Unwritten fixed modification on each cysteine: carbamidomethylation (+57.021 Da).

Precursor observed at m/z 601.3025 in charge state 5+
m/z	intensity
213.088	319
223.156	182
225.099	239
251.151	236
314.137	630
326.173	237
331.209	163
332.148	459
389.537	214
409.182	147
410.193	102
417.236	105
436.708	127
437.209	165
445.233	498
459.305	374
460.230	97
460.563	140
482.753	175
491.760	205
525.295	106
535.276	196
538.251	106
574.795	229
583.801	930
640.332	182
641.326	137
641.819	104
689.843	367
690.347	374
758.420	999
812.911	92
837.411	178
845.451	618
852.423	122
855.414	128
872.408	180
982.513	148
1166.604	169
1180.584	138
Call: GHHLPSENLGKEPLDPDPSHSPSDKVGR
ID confidence: 0.90
Backbone bonds with an ion: 12 of 27
Protein match: Torsin-1A-interacting protein 2 (TOR1AIP2, Q8NFQ8)
Protein positions: 100-127
Order taken from the database: G1-H3, P5-N8, L9-E12, P13-D15, P16-D17, P22-D24, V26-R28
Assignments:
* 758.420 = y7
* 583.801 = y11^2+
* 314.137 = b3-H2O
* 845.451 = y8
* 445.233 = b4
* 332.148 = b3
* 690.347 = b13-NH3^2+
* 459.305 = y4
* 689.843 = y13^2+
* 213.088 = int. DP
* 225.099 = int. SH
* 326.173 = int. PLD
* 251.151 = int. HL
* 574.795 = y11-H2O^2+
* 389.537 = y11^3+
* 491.760 = y9^2+
* 535.276 = y10^2+
* 223.156 = int. HL-CO
* 872.408 = b8
* 482.753 = y9-H2O^2+
* 1166.604 = y11
* 331.209 = y3
* 982.513 = y9
* 409.182 = int. PSHS
* 460.563 = y13^3+ isotope
* 641.326 = b12-H2O^2+
* 436.708 = b8^2+
* 852.423 = y16^2+
* 538.251 = int. PLDPD
* 417.236 = a4
* 641.819 = b12-NH3^2+
* 460.230 = y13^3+
* 812.911 = b15^2+

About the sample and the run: The sample was taken from Homo sapiens. Cleavage enzyme: trypsin. The technique used to fragment the peptides was HCD.